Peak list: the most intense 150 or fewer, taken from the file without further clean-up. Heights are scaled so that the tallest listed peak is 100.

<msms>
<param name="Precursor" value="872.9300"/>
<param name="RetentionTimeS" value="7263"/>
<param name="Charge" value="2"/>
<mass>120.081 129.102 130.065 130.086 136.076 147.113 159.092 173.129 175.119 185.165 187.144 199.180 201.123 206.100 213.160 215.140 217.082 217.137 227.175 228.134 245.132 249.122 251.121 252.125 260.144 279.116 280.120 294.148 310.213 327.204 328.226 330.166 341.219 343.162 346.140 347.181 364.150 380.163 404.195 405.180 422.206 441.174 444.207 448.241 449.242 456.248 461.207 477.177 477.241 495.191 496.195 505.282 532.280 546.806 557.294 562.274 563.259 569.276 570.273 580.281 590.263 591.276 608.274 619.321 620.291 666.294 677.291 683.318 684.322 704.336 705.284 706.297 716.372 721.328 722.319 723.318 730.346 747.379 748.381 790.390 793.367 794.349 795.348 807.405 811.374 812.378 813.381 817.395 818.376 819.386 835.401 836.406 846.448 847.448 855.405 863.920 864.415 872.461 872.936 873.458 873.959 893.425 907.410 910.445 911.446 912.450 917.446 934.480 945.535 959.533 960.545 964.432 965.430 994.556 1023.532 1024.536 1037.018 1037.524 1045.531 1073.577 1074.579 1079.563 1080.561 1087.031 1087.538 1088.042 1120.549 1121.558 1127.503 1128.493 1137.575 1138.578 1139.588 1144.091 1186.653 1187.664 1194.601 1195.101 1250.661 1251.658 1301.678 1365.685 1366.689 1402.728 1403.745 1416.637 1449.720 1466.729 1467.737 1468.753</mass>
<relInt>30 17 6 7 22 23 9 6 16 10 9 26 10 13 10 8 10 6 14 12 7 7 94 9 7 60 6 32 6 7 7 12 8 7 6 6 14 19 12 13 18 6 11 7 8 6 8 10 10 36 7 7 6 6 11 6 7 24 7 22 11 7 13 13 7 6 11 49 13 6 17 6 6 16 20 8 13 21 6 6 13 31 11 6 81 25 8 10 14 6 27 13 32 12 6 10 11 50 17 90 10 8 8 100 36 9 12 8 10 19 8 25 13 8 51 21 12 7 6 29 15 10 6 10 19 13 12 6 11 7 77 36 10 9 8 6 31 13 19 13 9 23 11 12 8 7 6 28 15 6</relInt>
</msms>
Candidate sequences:
- MFTDLNLVQNFQM(+15.99)K | 99%
Modified residues: oxidation on M13
Molecular formula: C77H121N19O23S2
Theoretical neutral mass: 1743.8324 Da
Precursor error: +7.5 ppm
Bond coverage: 13 of 13
Source protein: cGMP-specific 3',5'-cyclic phosphodiesterase (PDE5A, O76074)
Location: 578-591
Taxon: Homo sapiens
Order not fixed by the main ion series: none
Fragment assignments: {"120.081": "immonium F", "129.102": "y1-H2O", "130.086": "y1-NH3", "147.113": "y1", "185.165": "internal LV-CO", "213.160": "internal LV", "217.082": "internal TD", "228.134": "internal LN", "249.122": "internal FT", "251.121": "a2", "252.125": "a2 13C", "279.116": "b2", "280.120": "b2 13C", "294.148": "y2", "327.204": "internal NLV", "330.166": "internal TDL", "341.219": "internal LNL", "343.162": "internal DLN", "346.140": "internal FTD-H2O", "364.150": "internal FTD", "380.163": "b3", "404.195": "y3-H2O", "405.180": "y3-NH3", "422.206": "y3", "444.207": "internal TDLN", "456.248": "internal DLNL", "477.177": "b4-H2O", "495.191": "b4", "496.195": "b4 13C", "569.276": "y4", "580.281": "a5", "590.263": "b5-H2O", "608.274": "b5", "619.321": "y5-CH4SO", "666.294": "y5-NH3", "683.318": "y5", "684.322": "y5 13C", "722.319": "b6", "723.318": "b6 13C", "747.379": "y6-CH4SO", "748.381": "y6-CH4SO 13C", "794.349": "y6-NH3", "795.348": "y6-NH3 13C", "807.405": "y13++", "811.374": "y6", "812.378": "y6 13C", "813.381": "y6 13C2", "817.395": "b7-H2O", "818.376": "b7-NH3", "819.386": "b7-NH3 13C", "835.401": "b7", "836.406": "b7 13C", "846.448": "y7-CH4SO", "847.448": "y7-CH4SO 13C", "863.920": "parent-H2O++", "864.415": "parent-H2O++ 13C", "893.425": "y7-NH3", "910.445": "y7", "911.446": "y7 13C", "912.450": "y7 13C2", "917.446": "b8-NH3", "959.533": "y8-CH4SO", "960.545": "y8-CH4SO 13C", "1023.532": "y8", "1024.536": "y8 13C", "1073.577": "y9-CH4SO", "1074.579": "y9-CH4SO 13C", "1120.549": "y9-NH3", "1121.558": "y9-NH3 13C", "1137.575": "y9", "1138.578": "y9 13C", "1139.588": "y9 13C2", "1186.653": "y10-CH4SO", "1187.664": "y10-CH4SO 13C", "1250.661": "y10", "1251.658": "y10 13C", "1301.678": "y11-CH4SO", "1365.685": "y11", "1366.689": "y11 13C", "1402.728": "y12-CH4SO", "1466.729": "y12", "1467.737": "y12 13C", "1468.753": "y12 13C2"}

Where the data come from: The sample material stems from Homo sapiens. Experimental condition: material: glioblastoma cell line cells. The fragmentation method was HCD.